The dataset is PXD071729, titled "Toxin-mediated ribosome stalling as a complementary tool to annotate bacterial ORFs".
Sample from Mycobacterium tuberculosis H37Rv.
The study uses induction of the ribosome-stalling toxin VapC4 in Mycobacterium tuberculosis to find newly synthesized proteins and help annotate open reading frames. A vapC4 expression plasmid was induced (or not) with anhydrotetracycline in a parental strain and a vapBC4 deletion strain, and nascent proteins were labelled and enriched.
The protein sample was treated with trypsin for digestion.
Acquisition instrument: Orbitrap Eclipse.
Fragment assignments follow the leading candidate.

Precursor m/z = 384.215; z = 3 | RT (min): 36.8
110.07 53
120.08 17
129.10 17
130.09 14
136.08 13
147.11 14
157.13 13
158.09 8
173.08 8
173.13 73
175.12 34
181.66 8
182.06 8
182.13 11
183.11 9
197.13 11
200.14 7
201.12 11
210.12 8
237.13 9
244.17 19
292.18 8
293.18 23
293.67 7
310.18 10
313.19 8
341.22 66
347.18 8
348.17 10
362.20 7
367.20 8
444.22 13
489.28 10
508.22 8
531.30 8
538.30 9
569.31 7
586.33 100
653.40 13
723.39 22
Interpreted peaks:
* 175.12 = y1
* 489.28 = y4
* 586.33 = y5
* 293.67 = y5 2+
* 723.39 = y6
* 362.20 = y6 2+
* 201.12 = b2
* 158.09 = y1-NH3
* 569.31 = y5-NH3
* 183.11 = b2-H2O
* 173.13 = a2
* 237.13 = VH internal
* 341.22 = LQV internal
* 110.07 = imm H
Putative peptide: SLQVHPNTVR
Chance of being right: 0.99
Molecular formula: C49H83N17O15
Theoretical neutral mass: 1149.6255 Da
Bonds covered: 5 of 9
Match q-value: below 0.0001
Organism: Mycobacterium tuberculosis
Neutral mass: 1149.623 Da
Residues whose order the peaks leave open: S1-L2, Q3-V4, N7-V9